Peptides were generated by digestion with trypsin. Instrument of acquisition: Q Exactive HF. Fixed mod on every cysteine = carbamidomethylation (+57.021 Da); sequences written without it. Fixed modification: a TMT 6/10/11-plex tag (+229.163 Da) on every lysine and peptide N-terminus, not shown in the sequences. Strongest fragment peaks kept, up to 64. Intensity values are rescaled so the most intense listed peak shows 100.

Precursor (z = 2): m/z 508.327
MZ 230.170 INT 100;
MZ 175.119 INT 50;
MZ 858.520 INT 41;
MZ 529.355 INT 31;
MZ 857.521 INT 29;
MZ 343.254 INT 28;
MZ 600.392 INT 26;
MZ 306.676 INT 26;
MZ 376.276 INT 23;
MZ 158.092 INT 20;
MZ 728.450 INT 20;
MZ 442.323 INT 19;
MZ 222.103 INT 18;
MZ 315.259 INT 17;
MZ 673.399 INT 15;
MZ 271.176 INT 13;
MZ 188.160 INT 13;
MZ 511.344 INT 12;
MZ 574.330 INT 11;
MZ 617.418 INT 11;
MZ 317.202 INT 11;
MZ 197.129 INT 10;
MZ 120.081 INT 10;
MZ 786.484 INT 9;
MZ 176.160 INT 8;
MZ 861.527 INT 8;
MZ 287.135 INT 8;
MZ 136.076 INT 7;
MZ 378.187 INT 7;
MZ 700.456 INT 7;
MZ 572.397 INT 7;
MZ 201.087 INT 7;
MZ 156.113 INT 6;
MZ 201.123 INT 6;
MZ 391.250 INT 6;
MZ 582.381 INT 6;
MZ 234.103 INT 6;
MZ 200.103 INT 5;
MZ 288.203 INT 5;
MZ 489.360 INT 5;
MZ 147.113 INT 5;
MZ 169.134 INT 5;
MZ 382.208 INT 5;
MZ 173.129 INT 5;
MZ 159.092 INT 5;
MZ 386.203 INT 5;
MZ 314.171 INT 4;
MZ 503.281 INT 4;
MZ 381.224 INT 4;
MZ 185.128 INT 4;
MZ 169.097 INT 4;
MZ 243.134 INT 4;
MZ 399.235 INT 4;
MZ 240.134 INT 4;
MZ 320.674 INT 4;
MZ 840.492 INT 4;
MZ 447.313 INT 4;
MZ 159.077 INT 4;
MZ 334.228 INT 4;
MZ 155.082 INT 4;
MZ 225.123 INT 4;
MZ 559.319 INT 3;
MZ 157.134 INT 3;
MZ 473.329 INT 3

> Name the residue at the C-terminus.
Arginine, R.

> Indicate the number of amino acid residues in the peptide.
A total of 7 residues.

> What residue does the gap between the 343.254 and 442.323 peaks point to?
gap=99.069; residue=valine (V); residue mass=99.068

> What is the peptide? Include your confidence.
LVSAQIR (secure)

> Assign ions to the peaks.
m/z 158.092: y1-NH3
m/z 175.119: y1
m/z 230.170: whole tag
m/z 271.176: y2-NH3
m/z 287.135: SAQ internal
m/z 288.203: y2
m/z 315.259: a1
m/z 343.254: b1
m/z 386.203: VSAQ internal
m/z 399.235: y3-NH3
m/z 442.323: b2
m/z 511.344: b3-H2O
m/z 529.355: b3
m/z 572.397: a4
m/z 574.330: y5
m/z 582.381: b4-H2O
m/z 600.392: b4
m/z 673.399: y6
m/z 700.456: a5
m/z 728.450: b5

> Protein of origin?
C-1-tetrahydrofolate synthase, cytoplasmic (Mthfd1, Q922D8), residues 11 to 17.

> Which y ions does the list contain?
y1, y2, y5 and y6.

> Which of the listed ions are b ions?
b1, b2, b3, b4 and b5.

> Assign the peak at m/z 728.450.
That peak, m/z 728.450, is b5: the first 5 residues (LVSAQ), charge 1+.